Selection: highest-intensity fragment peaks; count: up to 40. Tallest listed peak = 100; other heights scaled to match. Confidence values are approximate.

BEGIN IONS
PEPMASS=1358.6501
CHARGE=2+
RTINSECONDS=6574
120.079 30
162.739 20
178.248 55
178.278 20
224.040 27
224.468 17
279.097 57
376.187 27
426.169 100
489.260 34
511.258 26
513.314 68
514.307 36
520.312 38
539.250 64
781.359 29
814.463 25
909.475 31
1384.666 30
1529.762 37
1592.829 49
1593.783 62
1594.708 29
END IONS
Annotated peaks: 520.31 y4; 279.10 b2 +YD; 426.17 b3 +F; 539.25 b4 +L; 511.26 a4; 376.19 DFL internal; 120.08 immonium F
Call: YDFLIVEDEPYYFLQM[Oxidation]NPYIK
Conf.: weak, 60%
Other possibilities: n/a

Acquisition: Recorded for this sample: organism: Saccharomyces cerevisiae. Proteins were digested with trypsin. The experiment used HCD for fragmentation.